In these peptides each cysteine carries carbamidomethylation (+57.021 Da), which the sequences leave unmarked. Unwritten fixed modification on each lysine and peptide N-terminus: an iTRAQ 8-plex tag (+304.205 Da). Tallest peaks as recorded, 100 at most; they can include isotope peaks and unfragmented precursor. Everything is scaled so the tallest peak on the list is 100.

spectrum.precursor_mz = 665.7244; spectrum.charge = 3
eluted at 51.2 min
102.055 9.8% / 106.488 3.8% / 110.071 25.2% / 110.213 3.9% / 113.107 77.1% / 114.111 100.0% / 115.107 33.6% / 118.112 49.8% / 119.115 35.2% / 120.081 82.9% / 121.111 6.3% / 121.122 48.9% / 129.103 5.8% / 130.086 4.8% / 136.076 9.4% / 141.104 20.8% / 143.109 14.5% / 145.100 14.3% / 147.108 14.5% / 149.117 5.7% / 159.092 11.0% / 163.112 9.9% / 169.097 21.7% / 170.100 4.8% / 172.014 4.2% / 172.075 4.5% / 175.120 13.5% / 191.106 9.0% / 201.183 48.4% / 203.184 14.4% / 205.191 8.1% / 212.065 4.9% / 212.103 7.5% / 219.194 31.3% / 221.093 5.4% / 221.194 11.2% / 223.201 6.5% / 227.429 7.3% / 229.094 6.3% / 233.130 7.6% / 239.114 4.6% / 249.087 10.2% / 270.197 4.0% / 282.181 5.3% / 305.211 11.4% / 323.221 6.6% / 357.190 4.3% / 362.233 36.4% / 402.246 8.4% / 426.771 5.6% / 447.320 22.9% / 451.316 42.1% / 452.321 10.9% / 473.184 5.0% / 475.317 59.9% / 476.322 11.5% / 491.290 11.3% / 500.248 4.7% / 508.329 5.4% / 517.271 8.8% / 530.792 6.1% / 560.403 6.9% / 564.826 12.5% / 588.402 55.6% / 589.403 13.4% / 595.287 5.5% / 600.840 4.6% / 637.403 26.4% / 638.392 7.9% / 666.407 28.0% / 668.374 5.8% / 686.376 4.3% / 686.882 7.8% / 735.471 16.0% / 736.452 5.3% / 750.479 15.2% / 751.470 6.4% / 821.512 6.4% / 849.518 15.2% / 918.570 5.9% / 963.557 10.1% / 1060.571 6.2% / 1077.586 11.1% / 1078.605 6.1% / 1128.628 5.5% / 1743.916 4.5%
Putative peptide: GIIFNNNPALWK [0.99]
Modified residues: only the fixed ones
Observed mass: 1994.151 Da
Labelled peaks:
114.111: tag reporter
113.107: tag reporter
475.317: b2
588.402: b3
118.112: tag reporter
121.122: tag reporter
451.316: y1
362.233: b1
119.115: tag reporter
115.107: tag reporter
637.403: y2
447.320: a2
735.471: b4
849.518: b5
750.479: y3
589.403: b3 isotope
476.322: b2 isotope
305.211: cleaved tag
1077.586: b7
159.092: immonium W
452.321: y1 isotope
963.557: b6
560.403: a3
821.512: y4
121.111: tag reporter
1060.571: b7-17
918.570: y5
282.181: PAL internal

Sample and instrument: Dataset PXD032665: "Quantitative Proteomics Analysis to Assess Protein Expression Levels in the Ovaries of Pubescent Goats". Source organism: Capra hircus. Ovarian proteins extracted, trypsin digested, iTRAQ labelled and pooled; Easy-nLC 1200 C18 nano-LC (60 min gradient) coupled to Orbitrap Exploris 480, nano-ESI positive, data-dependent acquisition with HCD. Sample conditions: strain: Anhui white goat; material: ovary; itraq mix: prepubertal and pubertal ovaries. Digestion of the proteins employed trypsin.